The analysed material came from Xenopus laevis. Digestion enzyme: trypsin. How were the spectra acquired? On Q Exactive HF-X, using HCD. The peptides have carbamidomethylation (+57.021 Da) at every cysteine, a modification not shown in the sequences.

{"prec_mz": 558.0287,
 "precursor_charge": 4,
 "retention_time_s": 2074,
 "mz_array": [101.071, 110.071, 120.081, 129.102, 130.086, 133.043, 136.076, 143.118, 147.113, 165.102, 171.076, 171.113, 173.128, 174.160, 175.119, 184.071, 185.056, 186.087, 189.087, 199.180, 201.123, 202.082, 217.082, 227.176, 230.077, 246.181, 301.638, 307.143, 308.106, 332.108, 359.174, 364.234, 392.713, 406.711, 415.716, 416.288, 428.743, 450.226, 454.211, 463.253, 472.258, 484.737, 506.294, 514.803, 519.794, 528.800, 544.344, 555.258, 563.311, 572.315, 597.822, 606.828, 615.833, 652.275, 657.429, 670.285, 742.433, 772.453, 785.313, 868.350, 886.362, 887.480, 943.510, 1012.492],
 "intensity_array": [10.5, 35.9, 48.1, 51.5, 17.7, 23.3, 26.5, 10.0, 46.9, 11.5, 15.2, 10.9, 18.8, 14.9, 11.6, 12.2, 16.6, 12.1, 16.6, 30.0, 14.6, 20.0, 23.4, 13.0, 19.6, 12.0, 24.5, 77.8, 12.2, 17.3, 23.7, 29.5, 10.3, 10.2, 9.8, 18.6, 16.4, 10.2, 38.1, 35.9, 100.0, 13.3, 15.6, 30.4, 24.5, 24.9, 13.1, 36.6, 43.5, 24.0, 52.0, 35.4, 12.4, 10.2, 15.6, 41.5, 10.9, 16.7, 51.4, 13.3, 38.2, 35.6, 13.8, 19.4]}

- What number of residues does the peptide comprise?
  Residues: 19.

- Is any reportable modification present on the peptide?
  No, none.

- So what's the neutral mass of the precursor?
  2228.086 Da, found by subtracting 1.00728 from the m/z and multiplying the difference by 4.

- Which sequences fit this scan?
  * ILHLQHNSISSITDDTFCK	confident

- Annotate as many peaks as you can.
  imm(Q) 101.071
imm(H) 110.071
imm(F) 120.081
y1-18 129.102
y1-17 130.086
imm(C(cam)) 133.043
y1 147.113
int SI-28 173.128
int NS-18 184.071
int TD-28 189.087
a2 199.180
int SI 201.123
int NS 202.082
int TD 217.082
b2 227.176
y2 307.143
int FC 308.106
int TDD 332.108
b3 364.234
b7^2+ 428.743
y3 454.211
b8-18^2+ 463.253
b8^2+ 472.258
b9-18^2+ 519.794
b9^2+ 528.800
y4 555.258
b10-18^2+ 563.311
b10^2+ 572.315
b11-18^2+ 606.828
b11^2+ 615.833
y5-18 652.275
y5 670.285
b6 742.433
y6 785.313
y7-18 868.350
y7 886.362
b8 943.510